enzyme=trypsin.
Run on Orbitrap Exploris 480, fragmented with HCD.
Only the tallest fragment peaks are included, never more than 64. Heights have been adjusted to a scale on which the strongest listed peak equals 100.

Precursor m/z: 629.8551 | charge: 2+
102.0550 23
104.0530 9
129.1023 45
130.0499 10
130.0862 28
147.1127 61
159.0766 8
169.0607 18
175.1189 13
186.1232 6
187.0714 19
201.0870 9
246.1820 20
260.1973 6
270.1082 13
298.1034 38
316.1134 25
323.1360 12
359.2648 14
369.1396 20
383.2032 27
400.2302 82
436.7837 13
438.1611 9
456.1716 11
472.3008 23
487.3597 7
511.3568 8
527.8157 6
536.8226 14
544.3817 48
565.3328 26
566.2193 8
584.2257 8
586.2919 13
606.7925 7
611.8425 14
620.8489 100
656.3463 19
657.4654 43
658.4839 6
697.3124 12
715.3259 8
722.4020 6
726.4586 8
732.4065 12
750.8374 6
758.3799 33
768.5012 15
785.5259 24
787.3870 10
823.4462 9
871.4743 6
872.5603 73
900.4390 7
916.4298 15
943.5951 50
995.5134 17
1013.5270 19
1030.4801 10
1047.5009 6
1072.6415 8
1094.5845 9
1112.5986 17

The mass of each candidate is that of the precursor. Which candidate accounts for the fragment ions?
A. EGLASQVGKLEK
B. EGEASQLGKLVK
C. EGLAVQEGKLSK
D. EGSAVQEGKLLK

Final answer: B, EGEASQLGKLVK. b and y ions matched: 7 for A, 20 for B, 6 for C and 7 for D.

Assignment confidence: 0.99
Peak labels: precursor-H2O++ at 620.8489 | y8 at 872.5603 | y1 at 147.1127 | y9 at 943.5951 | y5 at 544.3817 | y1-H2O at 129.1023 | y6 at 657.4654 | b3-H2O at 298.1034 | y1-NH3 at 130.0862 | y11++ at 565.3328 | b3 at 316.1134 | y7 at 785.5259 | a1 at 102.0550 | y9++ at 472.3008 | y2 at 246.1820 | b4-H2O at 369.1396 | b10 at 1013.5270 | b2 at 187.0714 | b2-H2O at 169.0607 | b10-H2O at 995.5134 | b11 at 1112.5986 | y7-NH3 at 768.5012 | y3 at 359.2648 | y10++ at 536.8226 | y8++ at 436.7837 | b7-H2O at 697.3124 | b5-H2O at 456.1716 | b11-H2O at 1094.5845 | int. EA at 201.0870 | b7 at 715.3259 | y10 at 1072.6415 | b6-H2O at 584.2257 | a2 at 159.0766 | y4 at 487.3597 | b9 at 900.4390 | y10-H2O++ at 527.8157 | int. GK at 186.1232
Probable second peptide in the scan: RGQISNMENKANACILK, 3+, precursor 630.66. Ions: y2 at 260.1973 | b6 at 656.3463 | y7 at 732.4065 | b7 at 787.3870 | b8 at 916.4298 | b9 at 1030.4801